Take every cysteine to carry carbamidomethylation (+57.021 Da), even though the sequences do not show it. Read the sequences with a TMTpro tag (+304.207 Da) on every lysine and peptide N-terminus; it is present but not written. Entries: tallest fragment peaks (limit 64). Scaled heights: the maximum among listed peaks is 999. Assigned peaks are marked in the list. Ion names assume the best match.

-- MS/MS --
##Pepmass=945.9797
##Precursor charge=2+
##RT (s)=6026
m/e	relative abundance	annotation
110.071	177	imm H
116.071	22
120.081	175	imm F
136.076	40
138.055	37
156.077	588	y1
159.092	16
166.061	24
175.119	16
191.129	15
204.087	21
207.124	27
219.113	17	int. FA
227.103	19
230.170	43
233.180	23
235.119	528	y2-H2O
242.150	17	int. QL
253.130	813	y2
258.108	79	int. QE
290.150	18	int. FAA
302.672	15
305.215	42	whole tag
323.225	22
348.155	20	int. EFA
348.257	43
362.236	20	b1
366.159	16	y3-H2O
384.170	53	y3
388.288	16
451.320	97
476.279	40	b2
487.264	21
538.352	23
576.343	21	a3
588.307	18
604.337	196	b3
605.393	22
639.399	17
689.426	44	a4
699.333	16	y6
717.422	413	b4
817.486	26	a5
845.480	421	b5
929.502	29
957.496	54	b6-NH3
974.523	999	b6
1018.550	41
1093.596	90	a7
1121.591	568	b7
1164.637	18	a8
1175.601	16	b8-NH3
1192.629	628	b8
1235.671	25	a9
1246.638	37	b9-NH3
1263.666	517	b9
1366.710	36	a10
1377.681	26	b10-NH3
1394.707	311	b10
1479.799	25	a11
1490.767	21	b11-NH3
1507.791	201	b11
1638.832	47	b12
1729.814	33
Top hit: GNQLQEFAAMLMPH
Match confidence: 0.99
Precursor error: -0.2 ppm; Intensity explained: 91%; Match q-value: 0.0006; From protein: COP9 signalosome complex subunit 4 (Cops4, Q68FS2); Protein positions: 275-288; Observed mass: 1889.945 Da

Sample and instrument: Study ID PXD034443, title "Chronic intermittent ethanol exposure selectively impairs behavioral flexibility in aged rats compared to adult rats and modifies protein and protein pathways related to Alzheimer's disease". Sample source (organism): Rattus norvegicus. Conditions of this sample: material: hippocampus; time: aged (70 weeks old at start); tmt mix: ethanol gavage and water gavage rats; fraction: 13. Digestion enzyme: trypsin. Recorded on Q Exactive HF.